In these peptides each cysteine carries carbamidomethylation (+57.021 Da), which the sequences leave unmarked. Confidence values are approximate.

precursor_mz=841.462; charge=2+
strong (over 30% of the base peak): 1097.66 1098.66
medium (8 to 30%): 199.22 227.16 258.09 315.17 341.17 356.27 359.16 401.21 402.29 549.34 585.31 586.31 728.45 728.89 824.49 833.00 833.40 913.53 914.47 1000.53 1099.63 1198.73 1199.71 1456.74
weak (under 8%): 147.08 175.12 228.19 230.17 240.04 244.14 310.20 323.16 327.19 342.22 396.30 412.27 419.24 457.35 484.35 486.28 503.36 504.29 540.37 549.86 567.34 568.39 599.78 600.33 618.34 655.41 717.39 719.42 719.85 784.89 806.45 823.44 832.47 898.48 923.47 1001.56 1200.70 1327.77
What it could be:
* LIEQTPSPVVDEAKR [99%]
Mods: none | Share of listed intensity explained: 45% | Bonds covered: 11 of 14 | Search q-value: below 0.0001 | From protein: Carbamoyl-phosphate synthase L chain ATP-binding (Nmar_0273, A9A341) | Protein positions: 238-252 | Species: Nitrosopumilus maritimus | Observed mass: 1680.909 Da | Order not shown by the fragments: P8-V9, E12-K14
Assigned peaks: 175.12 -> y(1), 199.22 -> a(2), 227.16 -> b(2), 356.27 -> b(3), 457.35 -> y(8)++, 484.35 -> b(4), 486.28 -> y(4)-NH3, 503.36 -> y(4), 540.37 -> y(10)-H2O++, 549.34 -> y(10)++, 567.34 -> b(5)-H2O, 585.31 -> b(5), 599.78 -> y(11)++, 600.33 -> y(5)-H2O, 618.34 -> y(5), 717.39 -> y(6), 719.42 -> y(13)-H2O++, 728.45 -> y(13)++, 784.89 -> y(14)++, 832.47 -> prec-H2O++, 913.53 -> y(8), 1000.53 -> y(9), 1001.56 -> y(9) 13C, 1097.66 -> y(10), 1198.73 -> y(11), 1199.71 -> y(11) 13C

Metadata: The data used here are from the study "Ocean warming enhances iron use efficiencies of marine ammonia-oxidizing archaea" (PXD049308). The sample analysed here came from Nitrosopumilus maritimus SCM1. Sample conditions: strain: SCM1; material: whole cells; medium: trace metal clean medium with 1 mM ammonia. Digest: trypsin. Measured on Orbitrap Fusion. Fragments were measured at unit resolution, so match them within 0.5 m/z.